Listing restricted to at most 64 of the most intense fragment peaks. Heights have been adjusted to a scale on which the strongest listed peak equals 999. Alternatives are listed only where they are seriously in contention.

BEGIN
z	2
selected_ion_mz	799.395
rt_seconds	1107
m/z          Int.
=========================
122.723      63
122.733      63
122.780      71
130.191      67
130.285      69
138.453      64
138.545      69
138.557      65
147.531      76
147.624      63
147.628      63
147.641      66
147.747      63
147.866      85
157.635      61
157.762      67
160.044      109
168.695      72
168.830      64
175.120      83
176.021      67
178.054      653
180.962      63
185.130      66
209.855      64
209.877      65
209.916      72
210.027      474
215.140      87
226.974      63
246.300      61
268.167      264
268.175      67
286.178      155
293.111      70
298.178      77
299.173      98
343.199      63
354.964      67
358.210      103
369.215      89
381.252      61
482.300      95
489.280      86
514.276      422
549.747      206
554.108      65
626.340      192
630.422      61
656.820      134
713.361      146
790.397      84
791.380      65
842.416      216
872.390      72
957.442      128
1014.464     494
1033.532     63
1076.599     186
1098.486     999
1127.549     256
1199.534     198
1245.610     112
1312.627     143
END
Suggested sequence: LATLTPEENDPNQR (99%)
Intensity explained: 34% | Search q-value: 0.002 | Protein: Cytochrome c family protein (KsCSTR_29640, Q1Q5N8) | Residues: 170-183 | Order not fixed by the main ion series: L1-A2, P6-E7, E8-D10, P11-Q13
Peaks accounted for: {"175.120": "y1", "185.130": "b2", "268.167": "b3-H2O", "286.178": "b3", "381.252": "b4-H2O", "482.300": "b5-H2O", "514.276": "y4", "549.747": "y9(2+)", "656.820": "y11(2+)", "790.397": "parent-H2O(2+)", "872.390": "y7", "1098.486": "y9", "1199.534": "y10", "1312.627": "y11"}

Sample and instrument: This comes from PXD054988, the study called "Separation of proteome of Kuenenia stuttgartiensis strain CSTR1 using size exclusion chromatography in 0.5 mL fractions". The biological source of the sample is Candidatus Kuenenia stuttgartensis. The sample: run type: fraction series; strain: CSTR1; material: cell extract; extract: size exclusion fraction F4 (0.5 mL); fraction: F4. Enzymatic digestion was performed using trypsin. The fragmentation method was HCD, and the measurements were made on Orbitrap Fusion.